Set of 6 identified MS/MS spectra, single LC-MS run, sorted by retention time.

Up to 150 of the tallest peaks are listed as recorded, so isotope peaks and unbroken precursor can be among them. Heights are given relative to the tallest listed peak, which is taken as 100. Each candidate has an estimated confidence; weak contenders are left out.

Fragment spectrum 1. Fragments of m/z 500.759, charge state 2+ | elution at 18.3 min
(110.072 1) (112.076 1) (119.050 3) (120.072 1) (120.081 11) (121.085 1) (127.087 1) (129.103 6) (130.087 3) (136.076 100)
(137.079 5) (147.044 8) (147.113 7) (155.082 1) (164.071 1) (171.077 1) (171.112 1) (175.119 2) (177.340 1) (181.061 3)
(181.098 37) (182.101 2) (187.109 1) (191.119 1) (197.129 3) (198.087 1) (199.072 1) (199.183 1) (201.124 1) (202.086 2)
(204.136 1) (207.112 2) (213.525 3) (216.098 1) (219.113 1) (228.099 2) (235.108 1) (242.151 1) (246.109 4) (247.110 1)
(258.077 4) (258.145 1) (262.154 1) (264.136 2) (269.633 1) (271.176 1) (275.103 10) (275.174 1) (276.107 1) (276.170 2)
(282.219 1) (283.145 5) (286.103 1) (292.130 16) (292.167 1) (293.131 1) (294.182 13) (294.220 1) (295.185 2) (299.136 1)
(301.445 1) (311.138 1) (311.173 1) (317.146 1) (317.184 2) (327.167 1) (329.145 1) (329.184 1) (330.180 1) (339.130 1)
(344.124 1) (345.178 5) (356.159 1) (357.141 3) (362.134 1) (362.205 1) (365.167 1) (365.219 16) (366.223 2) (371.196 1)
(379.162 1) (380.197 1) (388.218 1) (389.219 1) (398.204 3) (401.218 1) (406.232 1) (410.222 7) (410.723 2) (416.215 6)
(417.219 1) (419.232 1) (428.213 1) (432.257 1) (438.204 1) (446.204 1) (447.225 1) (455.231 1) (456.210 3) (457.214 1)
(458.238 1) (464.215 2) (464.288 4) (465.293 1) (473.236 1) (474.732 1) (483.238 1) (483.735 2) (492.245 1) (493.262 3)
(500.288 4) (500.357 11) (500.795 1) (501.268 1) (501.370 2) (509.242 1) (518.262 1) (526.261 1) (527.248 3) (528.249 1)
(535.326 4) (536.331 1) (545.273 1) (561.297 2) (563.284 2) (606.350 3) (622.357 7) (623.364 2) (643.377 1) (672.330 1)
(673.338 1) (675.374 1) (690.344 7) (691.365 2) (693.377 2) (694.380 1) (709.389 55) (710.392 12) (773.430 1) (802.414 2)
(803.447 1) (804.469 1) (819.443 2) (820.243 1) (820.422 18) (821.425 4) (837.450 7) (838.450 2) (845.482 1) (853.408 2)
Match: YQSSAVAFK (near certain, 99%)
Formula: C46H69N11O14
Intensity explained: 65%
Backbone bonds with an ion: 8 of 8
Protein match: Beta-hexosaminidase (hexb, A0A8M2BJ34)
Protein's organism: Danio rerio
Marked peaks:
mz,ion
120.081,immonium F
121.085,immonium F iso1
129.103,y1-H2O
130.087,y1-NH3
136.076,immonium Y
137.079,immonium Y iso1
147.113,y1
171.112,AV internal
191.119,AF-CO internal
198.087,QS-H2O internal
216.098,QS internal
219.113,AF internal
228.099,SSA-H2O internal
242.151,AVA internal
246.109,SSA internal
247.110,SSA internal iso1
258.145,SAV internal
264.136,a2
275.103,b2-NH3
276.107,b2-NH3 iso1
276.170,y2-H2O
292.130,b2
293.131,b2 iso1
294.182,y2
295.185,y2 iso1
329.184,SAVA internal
345.178,SSAV internal
362.134,b3-NH3
365.219,y3
366.223,y3 iso1
379.162,b3
389.219,AVAF internal
410.222,y8-H2O^2
410.723,y8-H2O^2 iso1
419.232,y8^2
464.288,y4
465.293,y4 iso1
492.245,p-NH3^2
535.326,y5
536.331,y5 iso1
622.357,y6
623.364,y6 iso1
709.389,y7
710.392,y7 iso1
819.443,y8-H2O
820.422,y8-NH3
821.425,y8-NH3 iso1
837.450,y8
838.450,y8 iso1

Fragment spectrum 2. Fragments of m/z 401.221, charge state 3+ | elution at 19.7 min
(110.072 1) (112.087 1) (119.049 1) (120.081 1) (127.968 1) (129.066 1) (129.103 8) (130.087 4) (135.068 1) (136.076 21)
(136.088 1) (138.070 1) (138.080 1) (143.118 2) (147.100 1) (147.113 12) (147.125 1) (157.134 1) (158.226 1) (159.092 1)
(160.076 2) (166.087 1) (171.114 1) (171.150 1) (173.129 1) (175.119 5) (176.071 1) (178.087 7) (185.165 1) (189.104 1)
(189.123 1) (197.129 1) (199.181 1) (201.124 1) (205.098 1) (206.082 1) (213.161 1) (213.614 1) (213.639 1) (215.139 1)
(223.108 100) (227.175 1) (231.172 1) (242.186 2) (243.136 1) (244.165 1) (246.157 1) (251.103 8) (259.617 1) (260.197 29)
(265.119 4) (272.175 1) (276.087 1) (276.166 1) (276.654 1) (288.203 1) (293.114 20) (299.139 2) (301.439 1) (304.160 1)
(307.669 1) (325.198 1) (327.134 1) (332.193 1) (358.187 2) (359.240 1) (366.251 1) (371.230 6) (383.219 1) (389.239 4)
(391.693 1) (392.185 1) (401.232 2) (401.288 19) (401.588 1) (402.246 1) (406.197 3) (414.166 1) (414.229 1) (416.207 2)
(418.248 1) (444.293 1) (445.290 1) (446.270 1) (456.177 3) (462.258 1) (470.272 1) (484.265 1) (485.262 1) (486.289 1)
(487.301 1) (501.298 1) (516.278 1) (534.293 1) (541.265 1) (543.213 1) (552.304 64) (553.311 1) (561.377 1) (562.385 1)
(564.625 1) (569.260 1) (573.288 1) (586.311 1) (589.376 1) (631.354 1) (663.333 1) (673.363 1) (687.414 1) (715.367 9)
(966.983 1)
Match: TFFRPYELK with an M+1 precursor (very likely, 85%)
Formula: C59H85N13O14
Intensity explained: 47%
Backbone bonds with an ion: 5 of 8
Marked peaks:
mz,ion
112.087,immonium R-NH3
120.081,immonium F
129.103,y1-H2O
130.087,y1-NH3
136.076,immonium Y
147.113,y1
215.139,EL-CO internal
242.186,y2-H2O
243.136,EL internal
260.197,y2
265.119,YE-CO internal
276.654,b4^2
293.114,YE internal
371.230,y3-H2O
389.239,y3
401.232,FRP internal
406.197,YEL internal
534.293,b4-H2O
552.304,y4
553.311,y4 iso1
631.354,y5-H2O

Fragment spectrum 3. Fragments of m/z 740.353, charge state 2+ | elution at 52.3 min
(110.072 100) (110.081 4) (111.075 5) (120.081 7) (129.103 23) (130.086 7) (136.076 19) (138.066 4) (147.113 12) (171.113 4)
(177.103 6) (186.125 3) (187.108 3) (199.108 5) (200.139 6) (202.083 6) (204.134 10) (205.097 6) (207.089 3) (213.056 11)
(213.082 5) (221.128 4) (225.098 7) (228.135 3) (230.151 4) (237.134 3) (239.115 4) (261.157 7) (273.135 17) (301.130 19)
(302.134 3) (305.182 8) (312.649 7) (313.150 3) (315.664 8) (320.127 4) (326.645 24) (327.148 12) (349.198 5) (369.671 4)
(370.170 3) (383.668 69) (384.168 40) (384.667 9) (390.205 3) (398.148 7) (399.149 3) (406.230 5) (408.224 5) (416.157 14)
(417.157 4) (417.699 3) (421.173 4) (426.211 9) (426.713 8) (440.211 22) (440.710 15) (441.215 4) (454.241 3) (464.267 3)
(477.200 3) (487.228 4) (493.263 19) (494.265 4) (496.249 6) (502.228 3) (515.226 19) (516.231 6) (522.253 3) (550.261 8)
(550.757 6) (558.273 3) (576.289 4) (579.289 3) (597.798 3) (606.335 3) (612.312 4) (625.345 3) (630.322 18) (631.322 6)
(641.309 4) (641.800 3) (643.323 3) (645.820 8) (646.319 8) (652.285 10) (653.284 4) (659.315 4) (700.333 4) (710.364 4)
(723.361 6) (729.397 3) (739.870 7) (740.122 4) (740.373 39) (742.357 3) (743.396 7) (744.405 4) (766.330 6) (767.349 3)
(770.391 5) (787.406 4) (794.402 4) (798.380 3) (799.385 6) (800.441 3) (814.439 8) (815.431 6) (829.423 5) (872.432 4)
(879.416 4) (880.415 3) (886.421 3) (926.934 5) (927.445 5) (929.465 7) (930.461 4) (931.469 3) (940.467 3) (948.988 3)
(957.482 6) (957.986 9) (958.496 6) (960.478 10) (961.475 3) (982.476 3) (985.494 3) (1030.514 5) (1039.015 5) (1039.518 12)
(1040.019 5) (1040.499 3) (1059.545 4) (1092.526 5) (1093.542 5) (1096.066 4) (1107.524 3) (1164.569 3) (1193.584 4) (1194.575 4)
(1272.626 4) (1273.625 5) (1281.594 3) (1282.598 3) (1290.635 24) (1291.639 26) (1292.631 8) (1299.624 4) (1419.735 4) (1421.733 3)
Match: GFDTVC(+57.02)AAHIFNK (near certain, 99%)
Formula: C66H98N18O19S
Intensity explained: 18%
Backbone bonds with an ion: 9 of 12
Protein match: Epoxide hydrolase (ephx1, Q7ZVB4)
Protein's organism: Danio rerio
Marked peaks:
mz,ion
110.072,immonium H
111.075,immonium H iso1
120.081,immonium F
129.103,y1-H2O
130.086,y1-NH3
147.113,y1
177.103,a2
205.097,b2
261.157,y2
320.127,b3
408.224,y3
421.173,b4
502.228,b5-H2O
729.397,y6
800.441,y7
960.478,y8
961.475,y8 iso1
1059.545,y9
Looks chimeric with: HYDVHNLYGLSHTKPTYDALHSTTGK (4+), giving y2 204.134, b2 301.130, y3 305.182, y4 406.230, b3 416.157, y5 493.263, b4 515.226, y6 630.322, b5 652.285, b6 766.330, y8 814.439, b7 879.416, y9 929.465, y11 1193.584, y12 1290.635

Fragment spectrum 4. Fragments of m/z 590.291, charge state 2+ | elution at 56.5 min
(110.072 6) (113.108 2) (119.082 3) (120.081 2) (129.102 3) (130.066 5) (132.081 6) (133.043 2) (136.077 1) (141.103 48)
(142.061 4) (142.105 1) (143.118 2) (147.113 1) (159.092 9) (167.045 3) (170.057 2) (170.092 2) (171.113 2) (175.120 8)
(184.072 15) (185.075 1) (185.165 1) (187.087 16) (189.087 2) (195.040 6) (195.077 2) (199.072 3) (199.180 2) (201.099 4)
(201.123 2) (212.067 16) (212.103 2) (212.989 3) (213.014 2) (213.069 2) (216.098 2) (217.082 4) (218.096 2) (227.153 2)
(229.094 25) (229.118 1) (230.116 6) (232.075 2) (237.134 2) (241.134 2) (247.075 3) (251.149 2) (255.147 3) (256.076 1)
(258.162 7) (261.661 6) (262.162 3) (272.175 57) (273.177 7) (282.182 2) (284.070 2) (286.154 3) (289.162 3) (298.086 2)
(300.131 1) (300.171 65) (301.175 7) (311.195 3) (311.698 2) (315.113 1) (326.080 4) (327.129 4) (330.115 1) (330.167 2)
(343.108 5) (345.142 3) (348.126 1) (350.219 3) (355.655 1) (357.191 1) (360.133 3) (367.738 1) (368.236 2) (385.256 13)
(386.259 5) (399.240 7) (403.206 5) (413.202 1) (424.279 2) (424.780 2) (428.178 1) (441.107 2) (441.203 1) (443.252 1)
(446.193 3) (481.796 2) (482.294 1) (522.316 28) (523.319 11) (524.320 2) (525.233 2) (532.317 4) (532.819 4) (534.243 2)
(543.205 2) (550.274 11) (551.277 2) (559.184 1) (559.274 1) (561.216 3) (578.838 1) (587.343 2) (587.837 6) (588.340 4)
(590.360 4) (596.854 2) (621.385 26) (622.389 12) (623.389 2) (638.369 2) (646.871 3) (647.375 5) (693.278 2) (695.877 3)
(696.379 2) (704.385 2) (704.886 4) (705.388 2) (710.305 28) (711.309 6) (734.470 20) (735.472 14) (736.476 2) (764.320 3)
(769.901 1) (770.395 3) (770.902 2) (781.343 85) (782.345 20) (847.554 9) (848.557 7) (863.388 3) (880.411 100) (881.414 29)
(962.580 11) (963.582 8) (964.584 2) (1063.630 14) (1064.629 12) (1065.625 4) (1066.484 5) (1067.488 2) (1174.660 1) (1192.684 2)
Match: LWVAC(+57.02)FNGGR (near certain, 99%)
Formula: C53H78N16O13S
Intensity explained: 46%
Backbone bonds with an ion: 8 of 9
Protein match: Regucalcin (rgn, Q6TLF6)
Protein's organism: Danio rerio
Marked peaks:
mz,ion
120.081,immonium F
133.043,immonium C(cam)
143.118,VA-CO internal
159.092,immonium W
171.113,VA internal
175.120,y1
232.075,AC(+57.02) internal
258.162,WV-CO internal
272.175,a2
273.177,a2 iso1
286.154,WV internal
289.162,y3
300.171,b2
301.175,b2 iso1
355.655,y6^2
357.191,WVA internal
399.240,b3
403.206,y4
525.233,y9-NH3^2
550.274,y5
551.277,y5 iso1
693.278,y6-NH3
710.305,y6
711.309,y6 iso1
764.320,y7-NH3
781.343,y7
782.345,y7 iso1
863.388,y8-NH3
880.411,y8
881.414,y8 iso1
1066.484,y9
1067.488,y9 iso1
Looks chimeric with: NNMDTQTDIIVHLPR (3+), giving b2 229.094, b3 360.133, y3 385.256, y4 522.316, y5 621.385, y6 734.470, y7 847.554, y8 962.580, y9 1063.630

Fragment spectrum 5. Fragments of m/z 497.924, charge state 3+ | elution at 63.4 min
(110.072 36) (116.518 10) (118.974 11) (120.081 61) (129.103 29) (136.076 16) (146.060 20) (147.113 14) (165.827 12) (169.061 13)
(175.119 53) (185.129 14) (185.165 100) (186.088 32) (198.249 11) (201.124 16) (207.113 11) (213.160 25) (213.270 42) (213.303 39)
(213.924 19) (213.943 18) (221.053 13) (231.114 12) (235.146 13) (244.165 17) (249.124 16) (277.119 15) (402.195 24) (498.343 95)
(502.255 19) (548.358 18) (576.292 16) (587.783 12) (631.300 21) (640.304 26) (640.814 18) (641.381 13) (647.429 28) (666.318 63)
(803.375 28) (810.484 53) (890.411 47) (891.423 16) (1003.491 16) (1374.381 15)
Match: LVEFLSHFQTDR (near certain, 99%)
Formula: C68H102N18O20
Intensity explained: 46%
Backbone bonds with an ion: 6 of 11
Protein match: Calcium binding protein 39, like 1 isoform X1 (cab39l1, A0AB32T8Z7)
Protein's organism: Danio rerio
Marked peaks:
mz,ion
110.072,immonium H
120.081,immonium F
175.119,y1
185.165,a2
201.124,LS internal
213.160,b2
249.124,EF-CO internal
277.119,EF internal
402.195,y6^2
502.255,y8^2
631.300,y10-H2O^2
640.304,y10^2
666.318,y5
803.375,y6
890.411,y7
1003.491,y8

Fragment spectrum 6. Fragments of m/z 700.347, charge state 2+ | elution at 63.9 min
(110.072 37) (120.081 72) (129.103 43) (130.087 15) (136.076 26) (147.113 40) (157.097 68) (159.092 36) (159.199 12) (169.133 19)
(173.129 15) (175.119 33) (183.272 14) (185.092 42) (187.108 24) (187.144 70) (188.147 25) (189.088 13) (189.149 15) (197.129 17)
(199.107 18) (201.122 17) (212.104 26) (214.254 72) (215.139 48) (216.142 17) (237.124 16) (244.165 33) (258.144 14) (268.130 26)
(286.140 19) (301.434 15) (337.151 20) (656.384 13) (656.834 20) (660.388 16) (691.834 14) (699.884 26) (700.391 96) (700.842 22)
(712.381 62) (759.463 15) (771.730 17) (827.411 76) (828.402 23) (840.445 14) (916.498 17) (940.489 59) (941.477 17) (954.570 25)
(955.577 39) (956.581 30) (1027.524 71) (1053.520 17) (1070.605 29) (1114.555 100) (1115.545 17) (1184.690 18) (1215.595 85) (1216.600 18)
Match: SPTSSLDYNLFR (near certain, 99%)
Formula: C62H94N16O21
Intensity explained: 45%
Backbone bonds with an ion: 8 of 11
Protein match: ABC-type antigen peptide transporter (tap2a, Q801W2)
Protein's organism: Danio rerio
Marked peaks:
mz,ion
120.081,immonium F
136.076,immonium Y
157.097,a2
173.129,SL-CO internal
175.119,y1
185.092,b2
189.088,TS internal
199.107,PT internal
201.122,SL internal
258.144,a3
268.130,b3-H2O
286.140,b3
656.834,y11^2
691.834,p-NH3^2
712.381,y5
827.411,y6
940.489,y7
1027.524,y8
1114.555,y9
1215.595,y10
1216.600,y10 iso1

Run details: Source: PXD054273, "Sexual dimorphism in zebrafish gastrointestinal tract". The sample comes from Danio rerio. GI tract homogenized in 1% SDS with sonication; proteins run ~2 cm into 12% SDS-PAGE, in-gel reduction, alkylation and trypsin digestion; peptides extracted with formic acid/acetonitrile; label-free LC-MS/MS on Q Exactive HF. The sample: material: gastrointestinal tract. The proteins underwent trypsin digestion. The peptide ions were fragmented by HCD; the mass spectrometer was Q Exactive HF.